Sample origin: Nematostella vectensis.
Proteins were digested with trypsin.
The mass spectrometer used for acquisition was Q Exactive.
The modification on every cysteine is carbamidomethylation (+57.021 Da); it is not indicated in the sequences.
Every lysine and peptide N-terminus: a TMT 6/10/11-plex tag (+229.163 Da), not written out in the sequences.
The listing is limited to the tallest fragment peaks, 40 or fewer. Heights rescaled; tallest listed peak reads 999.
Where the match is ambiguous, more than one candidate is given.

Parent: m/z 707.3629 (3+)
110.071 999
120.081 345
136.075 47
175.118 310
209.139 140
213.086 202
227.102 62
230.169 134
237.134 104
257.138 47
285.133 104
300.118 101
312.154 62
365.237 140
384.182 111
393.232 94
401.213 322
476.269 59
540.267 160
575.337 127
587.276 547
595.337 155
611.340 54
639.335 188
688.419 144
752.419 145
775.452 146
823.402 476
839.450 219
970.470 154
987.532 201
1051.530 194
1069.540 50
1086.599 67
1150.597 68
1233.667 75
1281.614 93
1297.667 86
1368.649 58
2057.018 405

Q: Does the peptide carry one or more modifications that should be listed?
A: Yes. What should be reported: oxidation on M2.

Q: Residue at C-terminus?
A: Arginine [R].

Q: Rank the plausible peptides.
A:
  YM[+15.9949]VISPDVFHVGEPER	0.99

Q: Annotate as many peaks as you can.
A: y1 +R = 175.118; y3 +PE = 401.213; y5 +GE = 587.276; y7 +HV = 823.402; y8 +F = 970.470; y9 +V = 1069.540; y11 +PD = 1281.614; y12 +S = 1368.649; b1 +Y = 393.232; b2 +M[+15.9949] = 540.267; b3 +V = 639.335; b4 +I = 752.419; b5 +S = 839.450; b7 +PD = 1051.530; b8 +V = 1150.597; b9 +F = 1297.667; y3-NH3 = 384.182; y5-H2O++ = 285.133; b2-CH4SO = 476.269; b3-CH4SO = 575.337; b4-CH4SO = 688.419; b5-CH4SO = 775.452; b7-CH4SO = 987.532; b8-CH4SO = 1086.599; b9-CH4SO = 1233.667; a1 = 365.237; a3 = 611.340; int HV-CO = 209.139; int PD = 213.086; int EP = 227.102; int HV = 237.134; int SPD = 300.118; int PDV = 312.154; immonium H = 110.071; immonium F = 120.081; immonium Y = 136.075; tag ion = 230.169

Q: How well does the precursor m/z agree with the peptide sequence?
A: theoretical_mz=707.3610; error=+2.7 ppm.

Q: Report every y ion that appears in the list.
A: y1, y3, y5, y7, y8, y9, y11 and y12.

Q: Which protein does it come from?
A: Complement component C3 (NvC3-1, B9X080), residues 20 to 35.